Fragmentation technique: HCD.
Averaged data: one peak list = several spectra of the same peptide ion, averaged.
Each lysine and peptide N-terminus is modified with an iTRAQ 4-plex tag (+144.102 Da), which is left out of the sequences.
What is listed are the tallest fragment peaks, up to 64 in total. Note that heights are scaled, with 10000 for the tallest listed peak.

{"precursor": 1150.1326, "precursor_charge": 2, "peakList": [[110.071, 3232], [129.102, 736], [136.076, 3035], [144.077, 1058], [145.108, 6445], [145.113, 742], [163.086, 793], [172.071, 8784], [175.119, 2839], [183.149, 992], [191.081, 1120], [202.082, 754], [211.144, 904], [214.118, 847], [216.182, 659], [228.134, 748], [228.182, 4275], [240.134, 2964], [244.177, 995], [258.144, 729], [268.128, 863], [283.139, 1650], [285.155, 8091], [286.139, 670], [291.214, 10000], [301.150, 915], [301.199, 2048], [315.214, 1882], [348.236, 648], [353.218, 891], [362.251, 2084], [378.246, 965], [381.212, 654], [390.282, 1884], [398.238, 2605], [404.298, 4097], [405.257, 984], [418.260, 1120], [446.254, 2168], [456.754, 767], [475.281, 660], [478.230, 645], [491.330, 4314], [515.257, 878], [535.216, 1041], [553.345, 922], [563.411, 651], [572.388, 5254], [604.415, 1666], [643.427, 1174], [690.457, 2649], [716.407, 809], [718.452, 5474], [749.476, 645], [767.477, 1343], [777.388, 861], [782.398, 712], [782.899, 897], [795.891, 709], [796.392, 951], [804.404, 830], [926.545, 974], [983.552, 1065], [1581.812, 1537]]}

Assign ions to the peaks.
136.076 Imm-Y, 145.108 intact tag, 216.182 a1, 244.177 b1, 268.128 EGV-H2O internal, 286.139 EGV internal, 315.214 b2, 404.298 y2, 418.260 a3, 446.254 b3, 475.281 AMK internal, 491.330 y3, 604.415 y4, 690.457 a4, 718.452 b4, 767.477 y5, 782.398 y13-H2O++, 782.899 y13-NH3++, 983.552 y7, 1581.812 y13

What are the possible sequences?
VAMKPSEEGVSEYLSKL (prob. 99%)

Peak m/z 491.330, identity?
It is y3 at m/z 491.330: the last 3 residues (SKL), charge 1+.